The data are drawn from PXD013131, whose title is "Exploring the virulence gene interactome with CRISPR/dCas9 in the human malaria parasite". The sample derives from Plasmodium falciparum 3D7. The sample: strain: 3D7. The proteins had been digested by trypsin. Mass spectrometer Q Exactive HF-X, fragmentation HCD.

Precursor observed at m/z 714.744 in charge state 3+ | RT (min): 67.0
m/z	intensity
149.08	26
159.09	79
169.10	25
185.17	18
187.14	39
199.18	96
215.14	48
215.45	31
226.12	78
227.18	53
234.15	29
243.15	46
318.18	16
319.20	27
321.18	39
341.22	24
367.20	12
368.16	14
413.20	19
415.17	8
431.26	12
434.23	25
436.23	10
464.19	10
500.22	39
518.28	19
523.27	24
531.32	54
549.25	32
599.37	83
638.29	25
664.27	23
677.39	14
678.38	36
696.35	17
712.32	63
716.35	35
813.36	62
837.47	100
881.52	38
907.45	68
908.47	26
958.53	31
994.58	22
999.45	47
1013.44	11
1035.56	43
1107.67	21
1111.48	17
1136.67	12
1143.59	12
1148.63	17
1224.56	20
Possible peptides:
#1 LLNKPSLDLLKNDFPLSSK, probability 99%
Modified residues: none
Elemental formula: C98H164N24O29
Monoisotopic mass: 2141.2096 Da
Intensity explained: 38%
Cleavages seen: 11 of 18
Organism: Plasmodium falciparum
Observed mass: 2141.210 Da
Order not shown by the fragments: P5-D8, N12-D13, P15-L16, S18-K19
Fragment annotation:
* 199.18 = a2
* 227.18 = b2
* 234.15 = y2
* 321.18 = y3
* 341.22 = b3
* 413.20 = PSLD internal
* 518.28 = y9(2+)
* 531.32 = y5
* 678.38 = y6
* 837.47 = y15(2+)
* 881.52 = b8
* 907.45 = y8
* 958.53 = y17(2+)
* 1035.56 = y9
* 1107.67 = b10
* 1148.63 = y10